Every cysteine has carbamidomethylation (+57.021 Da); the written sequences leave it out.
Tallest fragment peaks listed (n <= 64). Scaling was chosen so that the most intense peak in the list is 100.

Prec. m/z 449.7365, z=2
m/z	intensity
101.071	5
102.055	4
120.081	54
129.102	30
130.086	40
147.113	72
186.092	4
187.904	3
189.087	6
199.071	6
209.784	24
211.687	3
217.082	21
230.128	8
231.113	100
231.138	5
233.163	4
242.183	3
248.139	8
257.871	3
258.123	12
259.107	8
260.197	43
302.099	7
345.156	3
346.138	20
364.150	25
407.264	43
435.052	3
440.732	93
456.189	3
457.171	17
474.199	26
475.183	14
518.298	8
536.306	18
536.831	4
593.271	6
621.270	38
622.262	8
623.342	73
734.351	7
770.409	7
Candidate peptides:
#1 QFSEFLK (firm)
Calculated mass: 897.4596 Da | Precursor error: -1.3 ppm | Cleavages seen: 6 of 6 | Measured neutral mass: 897.458 Da | Order not fixed by the main ion series: none
Peak labels:
101.071	5	a1
102.055	4	immonium E
120.081	54	immonium F
129.102	30	y1-H2O
130.086	40	y1-NH3
147.113	72	y1
186.092	4	n/a
187.904	3	n/a
189.087	6	int SE-CO
199.071	6	int SE-H2O
209.784	24	n/a
211.687	3	n/a
217.082	21	int SE
230.128	8	n/a
231.113	100	n/a
231.138	5	n/a
233.163	4	n/a
242.183	3	n/a
248.139	8	a2
257.871	3	n/a
258.123	12	b2-H2O
259.107	8	b2-NH3
260.197	43	y2
302.099	7	n/a
345.156	3	b3-H2O
346.138	20	b3-NH3
364.150	25	int FSE
407.264	43	y3
435.052	3	n/a
440.732	93	parent-H2O²⁺
456.189	3	n/a
457.171	17	n/a
474.199	26	b4-H2O
475.183	14	b4-NH3
518.298	8	y4-H2O
536.306	18	y4
536.831	4	n/a
593.271	6	n/a
621.270	38	b5-H2O
622.262	8	n/a
623.342	73	y5
734.351	7	b6-H2O
770.409	7	y6

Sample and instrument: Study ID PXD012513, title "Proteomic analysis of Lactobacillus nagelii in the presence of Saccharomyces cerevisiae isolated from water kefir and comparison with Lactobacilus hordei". Recorded for this sample: organism: Liquorilactobacillus hordei; strain: TMW 1.1822; material: whole culture cells; treatment: none (single culture); time: 10 hour; medium: water kefir medium. The proteins underwent trypsin digestion. Which instrument and fragmentation? Q Exactive HF and HCD.